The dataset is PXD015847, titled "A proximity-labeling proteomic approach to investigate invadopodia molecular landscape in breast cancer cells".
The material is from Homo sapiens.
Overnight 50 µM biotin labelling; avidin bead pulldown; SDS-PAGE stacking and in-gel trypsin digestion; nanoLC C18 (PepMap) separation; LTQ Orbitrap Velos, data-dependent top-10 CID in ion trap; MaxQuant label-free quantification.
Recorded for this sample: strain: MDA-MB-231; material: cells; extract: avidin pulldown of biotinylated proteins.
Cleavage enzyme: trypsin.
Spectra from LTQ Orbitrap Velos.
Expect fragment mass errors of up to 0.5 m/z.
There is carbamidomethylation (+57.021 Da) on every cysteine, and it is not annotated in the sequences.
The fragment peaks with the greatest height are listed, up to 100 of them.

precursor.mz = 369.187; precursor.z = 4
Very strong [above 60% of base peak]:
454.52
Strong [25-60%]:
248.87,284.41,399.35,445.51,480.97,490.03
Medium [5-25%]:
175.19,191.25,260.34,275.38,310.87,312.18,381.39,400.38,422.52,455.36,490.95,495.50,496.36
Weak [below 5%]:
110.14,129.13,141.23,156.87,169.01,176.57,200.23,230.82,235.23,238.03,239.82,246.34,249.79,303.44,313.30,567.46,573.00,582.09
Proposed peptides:
#1 RKPHTN(+0.98)GDAPSHR: high, 90%
Mods: deamidation on N6 | Molecular formula: C60H96N24O20 | Monoisotopic mass: 1472.7233 Da | Share of listed intensity explained: 83% | Bonds covered: 7 of 12 | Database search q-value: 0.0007 | Protein match: TBC1 domain family member 15 (TBC1D15, Q8TC07) | Position in protein: 108-120 | Species: Homo sapiens | Residues the ladder does not order: R1-H4, N6-D8
Labelled peaks:
b8 2+ 454.52
b9 2+ 490.03
b8-H2O 2+ 445.51
y3 399.35
b9-H2O 2+ 480.97
y4 2+ 248.87
y5 2+ 284.41
y4 496.36
y2 312.18
b4 2+ 260.34
y3 13C 400.38
y3-H2O 381.39
y1 175.19
b5 2+ 310.87
y2 2+ 156.87
b11-H2O 2+ 573.00
a1 129.13